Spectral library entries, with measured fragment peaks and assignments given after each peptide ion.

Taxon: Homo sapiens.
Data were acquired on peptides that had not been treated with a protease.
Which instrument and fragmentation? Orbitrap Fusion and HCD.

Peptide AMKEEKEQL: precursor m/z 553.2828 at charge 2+
	(82.065,2)
	(84.045,11) imm E-H2O
	(84.081,42) imm K-NH3
	(86.097,11) imm L/I
	(101.071,7) imm Q
	(101.108,2) imm K
	(102.055,9) imm E
	(104.053,6) imm M
	(110.072,5)
	(127.082,2)
	(127.087,51)
	(129.066,6)
	(129.095,3)
	(129.097,5)
	(129.103,100)
	(132.103,6) y1
	(175.091,30) a2
	(195.114,9)
	(196.146,5)
	(197.130,12)
	(203.086,7) b2
	(212.141,2)
	(213.125,3)
	(214.156,6)
	(224.141,2)
	(226.157,7)
	(240.099,6)
	(240.136,15)
	(241.084,3)
	(241.120,2)
	(242.152,12) y2-H2O
	(243.136,8) y2-NH3
	(258.110,3)
	(258.147,4)
	(260.145,4)
	(260.162,4) y2
	(266.127,4)
	(268.131,2)
	(306.147,2)
	(331.182,3) b3
	(343.236,5)
	(351.169,6)
	(353.185,3)
	(354.169,2)
	(369.179,10) int(KEE-H2O)
	(387.191,10) int(KEE)
	(395.171,5)
	(395.704,3)
	(404.218,3)
	(432.222,4)
	(442.215,4) b4-H2O
	(443.733,7) y7-NH3^2
	(452.246,23) y7^2
	(453.285,2)
	(454.269,2)
	(460.226,8) b4
	(462.202,2)
	(479.225,3) b8-NH3^2
	(480.213,6)
	(487.738,8) b8^2
	(495.264,2)
	(495.758,2)
	(496.744,6)
	(498.223,9)
	(506.203,4)
	(515.248,2) int(EKEQ)
	(515.287,5) int(KEEK)
	(516.235,8) int(EEKE)
	(517.302,7) y4
	(517.767,8) y8^2
	(530.776,2)
	(533.262,2)
	(535.769,3)
	(542.787,2)
	(544.282,3) prec-H2O^2
	(544.800,19)
	(545.292,24)
	(589.270,6) b5
	(618.304,2)
	(619.287,2)
	(626.319,9)
	(636.315,2)
	(644.292,3)
	(644.335,2)
	(646.345,9) y5
	(717.366,3) b6
	(740.356,2)
	(746.363,3)
	(747.348,4)
	(755.364,5)
	(757.376,7) y6-H2O
	(772.389,5)
	(775.389,22) y6
	(790.400,2)
	(828.398,6) b7-H2O
	(846.409,4) b7
	(865.459,6)
	(885.473,2) y7-H2O
	(886.460,3) y7-NH3
	(903.485,27) y7
Confidence: 0.99

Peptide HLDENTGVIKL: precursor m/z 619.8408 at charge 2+
	(86.096,28) imm L/I
	(102.055,5) imm E
	(104.053,5)
	(110.071,39) imm H
	(114.055,7)
	(120.081,5)
	(129.102,100)
	(138.066,3)
	(147.113,4)
	(159.076,3)
	(178.134,7)
	(187.071,3)
	(187.144,3)
	(207.113,5)
	(213.087,4)
	(216.098,3)
	(223.155,25) a2
	(226.119,6)
	(240.134,3)
	(242.186,11) y2-H2O
	(243.170,6) y2-NH3
	(244.129,4)
	(251.150,32) b2
	(260.197,31) y2
	(346.654,5) b6-H2O^2
	(348.167,10) b3-H2O
	(366.177,8) b3
	(373.281,6) y3
	(375.164,5) b7-H2O^2
	(495.220,8) b4
	(517.189,3)
	(563.300,5)
	(569.257,15)
	(599.232,3)
	(608.327,4)
	(608.469,3)
	(608.614,4)
	(609.263,6) b5
	(610.835,4) prec-H2O^2
	(611.825,3)
	(612.695,4)
	(616.258,3)
	(657.023,4)
	(659.521,4)
	(659.688,9)
	(659.855,8)
	(660.022,5)
	(675.784,3)
	(675.868,5)
	(676.038,3)
	(678.368,7)
	(678.535,10)
	(678.703,15)
	(678.870,11)
	(689.358,3)
	(689.502,8)
	(689.645,5)
	(689.787,6)
	(689.932,4)
	(690.216,3)
	(691.932,12)
	(692.075,45)
	(692.218,45)
	(692.362,39)
	(692.505,22)
	(692.648,10)
	(692.791,6)
	(697.375,3)
	(700.045,4)
	(700.210,4)
	(700.374,3)
	(706.545,3)
	(706.713,7)
	(706.880,4)
	(707.047,4)
	(709.380,6)
	(709.546,19)
	(709.713,16)
	(709.881,10)
	(710.309,4) b6
	(711.326,3)
	(749.322,7) b7-H2O
	(750.311,4) b7-NH3
	(767.331,23) b7
	(773.314,4)
	(821.381,4)
	(838.406,14) a8
	(848.389,5) b8-H2O
	(849.376,5) b8-NH3
	(866.400,49) b8
	(873.501,3) y8
	(886.362,4)
	(887.962,6)
	(951.491,4) a9
	(961.475,3) b9-H2O
	(962.463,3) b9-NH3
	(979.484,35) b9
	(988.530,22) y9
	(1101.614,10) y10
	(1105.545,3)
Confidence: 0.99

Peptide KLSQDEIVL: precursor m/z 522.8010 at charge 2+
	(84.044,2) imm E-H2O
	(84.081,13) imm K-NH3
	(86.096,62) imm L/I
	(90.492,3)
	(90.495,1)
	(101.071,1) imm Q
	(101.499,2)
	(102.055,3) imm E
	(105.066,1)
	(129.102,13)
	(132.102,51) y1
	(169.170,1)
	(173.129,2) int(LS-CO)
	(185.165,2)
	(197.165,3)
	(201.124,1) int(LS)
	(213.160,1) y2-H2O
	(214.192,2) a2
	(216.098,4) int(SQ)
	(224.176,1) b2-H2O
	(231.171,29) y2
	(242.187,3) b2
	(244.093,1) int(QD)
	(245.077,4) int(DE)
	(314.099,1)
	(329.219,2) b3
	(331.126,5) int(SQD)
	(351.178,2) b6^2
	(358.162,3) int(DEI)
	(373.136,2) int(QDE)
	(393.722,3)
	(407.720,8) b7^2
	(425.131,1)
	(432.173,1)
	(440.251,2) b4-NH3
	(442.158,2)
	(443.142,2)
	(443.257,4)
	(444.210,1) int(LSQD)
	(448.249,1) b8-H2O^2
	(448.744,1) b8-NH3^2
	(457.254,28) b8^2
	(460.168,7) int(SQDE)
	(495.342,2)
	(513.797,3) prec-H2O^2
	(545.258,2)
	(554.294,2) b5-H2O
	(555.242,2)
	(555.282,1) b5-NH3
	(572.305,8) b5
	(573.253,7)
	(672.321,2)
	(673.352,3) a6
	(683.337,4) b6-H2O
	(684.326,2) b6-NH3
	(686.337,1)
	(701.348,30) b6
	(769.412,1)
	(785.406,4) y7-H2O
	(786.436,11) a7
	(796.421,4) b7-H2O
	(797.410,4) b7-NH3
	(800.417,2)
	(814.432,100) b7
	(885.506,3) a8
	(895.490,2) b8-H2O
	(896.480,1) b8-NH3
	(913.500,64) b8
Confidence: 0.99

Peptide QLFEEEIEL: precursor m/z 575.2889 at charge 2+
	(84.044,27) imm E-H2O
	(84.081,21)
	(86.096,100) imm L/I
	(89.059,8)
	(101.071,7) a1
	(102.055,43) imm E
	(110.071,7)
	(120.081,47) imm F
	(129.102,31)
	(130.050,6)
	(132.102,76) y1
	(133.086,11)
	(136.076,13)
	(159.092,4)
	(166.086,5)
	(173.128,4)
	(173.481,8)
	(177.112,5)
	(196.144,8)
	(197.128,40)
	(213.087,4)
	(214.155,12) a2
	(215.139,7)
	(224.139,13) b2-H2O
	(225.123,8) b2-NH3
	(233.164,4)
	(241.082,13) int(EE-H2O)
	(242.150,16) b2
	(243.134,93) y2-H2O
	(249.123,6) int(FE-CO)
	(259.092,16) int(EE)
	(261.145,30) y2
	(277.118,19) int(FE)
	(326.171,4)
	(353.182,4)
	(369.139,4)
	(372.192,12) b3-NH3
	(374.229,7) y3
	(388.136,5) int(EEE)
	(389.219,10) b3
	(406.162,15) int(FEE)
	(445.219,15)
	(482.227,5)
	(490.109,4)
	(499.302,4)
	(500.247,7) b4-H2O
	(501.231,10) b4-NH3
	(509.740,31)
	(518.260,7) b4
	(535.204,12) int(FEEE)
	(544.270,4)
	(549.983,5)
	(555.421,5)
	(557.708,4)
	(561.327,5)
	(563.944,4)
	(565.320,5)
	(565.621,6)
	(566.281,5) prec-H2O^2
	(567.333,6)
	(567.903,6)
	(569.298,5)
	(569.451,5)
	(572.217,6)
	(572.281,4)
	(572.581,4)
	(576.952,4)
	(583.152,4)
	(586.315,4)
	(586.427,5)
	(588.799,4)
	(589.872,5)
	(591.668,5)
	(600.595,4)
	(603.348,4)
	(605.855,6)
	(622.080,6)
	(622.144,5)
	(624.524,5)
	(629.289,9) b5-H2O
	(630.278,9) b5-NH3
	(634.591,4)
	(647.304,14) b5
	(648.294,5)
	(658.531,4)
	(658.847,5)
	(662.740,7)
	(688.979,5)
	(714.940,4)
	(758.335,19) b6-H2O
	(759.327,9) b6-NH3
	(761.367,6)
	(776.346,67) b6
	(861.435,4) a7
	(871.420,17) b7-H2O
	(889.430,83) b7
	(990.482,4) a8
	(1000.461,7) b8-H2O
	(1001.454,8) b8-NH3
	(1018.473,73) b8
Confidence: 0.99

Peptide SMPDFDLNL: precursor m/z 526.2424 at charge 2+
	(84.044,3)
	(84.081,6)
	(86.096,100) imm L/I
	(87.055,26) imm N
	(88.039,4) imm D
	(92.600,2)
	(98.060,2)
	(104.053,4) imm M
	(120.081,12) imm F
	(129.102,6)
	(132.102,41) y1
	(136.076,3)
	(141.102,4)
	(143.081,84)
	(155.118,3)
	(157.134,2)
	(166.086,4)
	(167.081,3)
	(173.479,2)
	(181.097,2)
	(183.113,12)
	(185.092,12) int(PD-CO)
	(187.108,4)
	(187.144,2)
	(188.071,5)
	(191.085,69) a2
	(200.139,4)
	(201.123,8)
	(205.097,3)
	(211.108,4)
	(212.092,6)
	(213.087,46) int(PD)
	(219.080,39) b2
	(228.134,6) y2-H2O
	(229.118,16) y2-NH3
	(230.114,2)
	(235.108,6) int(DF-CO)
	(245.186,2)
	(246.145,18) y2
	(263.103,7) int(DF)
	(282.109,2)
	(292.129,3)
	(296.197,4)
	(298.140,2)
	(314.149,2)
	(328.114,2)
	(332.161,4)
	(342.202,3) y3-NH3
	(343.161,2) int(DLN)
	(359.229,4) y3
	(360.156,16) int(PDF)
	(376.186,2) int(FDL)
	(376.684,2)
	(378.130,6) int(DFD)
	(385.690,8)
	(387.712,2)
	(403.673,2)
	(408.200,3)
	(408.694,11)
	(417.206,13)
	(429.177,4)
	(441.198,2)
	(443.286,2)
	(457.172,7)
	(457.229,3) y4-NH3
	(460.697,2)
	(474.256,5) y4
	(475.182,88) int(PDFD)
	(491.213,2) int(DFDL)
	(515.348,2)
	(515.755,5)
	(517.731,6) prec-NH3^2
	(542.262,2)
	(560.219,3) b5-H2O
	(560.272,14)
	(570.257,2)
	(578.229,7) b5
	(588.267,24) int(PDFDL)
	(604.298,2) y5-NH3
	(608.275,2)
	(637.300,4)
	(657.289,3)
	(675.243,5) b6-H2O
	(685.283,9)
	(693.255,12) b6
	(702.309,17) int(PDFDLN)
	(703.299,11)
	(774.416,3)
	(775.420,3)
	(788.329,4) b7-H2O
	(806.340,8) b7
	(815.393,4) y7-H2O
	(816.378,12) y7-NH3
	(833.403,68) y7
	(902.370,3) b8-H2O
	(903.357,6) b8-NH3
	(919.458,3)
	(920.380,13) b8
	(920.466,3)
	(921.372,11)
Confidence: 0.99

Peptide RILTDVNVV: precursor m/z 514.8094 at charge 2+
	(84.044,8)
	(86.096,20) imm L/I
	(87.055,12) imm N
	(88.039,4) imm D
	(90.384,2)
	(101.071,5)
	(110.071,2)
	(112.087,2) imm R-NH3
	(115.086,1)
	(118.086,10) y1
	(129.102,1)
	(132.102,10)
	(133.060,2)
	(136.075,3)
	(141.102,1)
	(157.108,2)
	(157.133,5)
	(169.097,2)
	(173.484,1)
	(185.128,3)
	(186.124,3)
	(187.108,3)
	(197.128,3)
	(205.118,3)
	(214.118,5)
	(215.102,2)
	(217.155,7) y2
	(219.134,2)
	(225.171,5)
	(242.150,3)
	(243.134,5)
	(244.093,2)
	(253.166,3) b2-NH3
	(260.160,2)
	(270.193,2) b2
	(298.140,2)
	(314.205,2)
	(324.203,1)
	(341.230,4)
	(350.216,2)
	(355.282,1) a3
	(358.161,2)
	(375.187,1)
	(383.277,3) b3
	(385.716,4)
	(394.229,2)
	(406.736,4) b7^2
	(407.237,14)
	(434.261,2)
	(435.748,1)
	(440.300,1)
	(441.233,2)
	(442.774,5)
	(449.244,2)
	(449.745,13)
	(456.269,4) b8^2
	(456.771,35)
	(466.314,1) b4-H2O
	(483.341,2)
	(483.777,2)
	(484.287,1)
	(484.331,2)
	(485.329,2)
	(497.776,2)
	(506.290,3)
	(506.782,9)
	(527.367,2)
	(528.370,3)
	(555.326,14)
	(556.329,18)
	(582.329,3) b5-NH3
	(583.330,4)
	(586.303,2)
	(599.353,30) b5
	(600.355,49)
	(654.396,6)
	(655.397,11)
	(662.364,2)
	(671.425,1)
	(698.424,9) b6
	(699.424,18)
	(714.376,1)
	(752.415,1)
	(768.445,3)
	(769.423,7)
	(770.424,23)
	(784.469,3) a7
	(785.471,10)
	(787.453,2)
	(796.442,3)
	(799.417,2)
	(812.464,29) b7
	(813.466,100)
	(825.427,2)
	(883.536,1) a8
	(884.540,6)
	(897.481,3)
	(898.483,13)
	(911.532,1) b8
	(912.535,11)
Confidence: 0.99